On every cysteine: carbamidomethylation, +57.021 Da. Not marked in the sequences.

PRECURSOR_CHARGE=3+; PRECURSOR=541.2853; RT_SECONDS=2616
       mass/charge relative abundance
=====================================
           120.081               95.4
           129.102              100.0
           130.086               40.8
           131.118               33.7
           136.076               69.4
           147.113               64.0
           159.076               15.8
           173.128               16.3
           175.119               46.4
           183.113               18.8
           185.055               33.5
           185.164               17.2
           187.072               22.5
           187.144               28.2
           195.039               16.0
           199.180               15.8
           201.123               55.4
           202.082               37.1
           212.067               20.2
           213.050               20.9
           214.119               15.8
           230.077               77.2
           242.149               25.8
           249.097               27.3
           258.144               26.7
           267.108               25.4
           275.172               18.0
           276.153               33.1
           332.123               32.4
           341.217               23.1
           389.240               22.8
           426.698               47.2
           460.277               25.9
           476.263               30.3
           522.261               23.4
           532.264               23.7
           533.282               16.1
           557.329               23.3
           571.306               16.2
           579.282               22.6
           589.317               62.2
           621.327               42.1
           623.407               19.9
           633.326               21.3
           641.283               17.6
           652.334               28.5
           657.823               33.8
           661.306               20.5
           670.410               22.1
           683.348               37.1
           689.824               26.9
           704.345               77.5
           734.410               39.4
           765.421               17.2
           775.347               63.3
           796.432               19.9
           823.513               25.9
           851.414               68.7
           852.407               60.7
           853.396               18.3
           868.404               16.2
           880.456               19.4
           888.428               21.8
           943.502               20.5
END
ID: FRGGNENILVEM[Oxidation]VK (confidence 0.99)
Monoisotopic mass: 1620.8294 Da
Source protein: Trifunctional enzyme subunit alpha, mitochondrial (A0A7M7GF85)
Location: 613-626
Protein's organism: Nasonia vitripennis
Ions assigned:
129.102	y1-H2O
120.081	immonium F
147.113	y1
775.347	b7
621.327	y5
130.086	y1-NH3
734.410	y6
532.264	b5
522.261	y4
557.329	y5-CH4SO
341.217	internal-NIL
670.410	y6-CH4SO
888.428	b8
661.306	b6

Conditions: The biological material was derived from Nasonia vitripennis. The digest was prepared with trypsin. Acquisition was done on Q Exactive HF.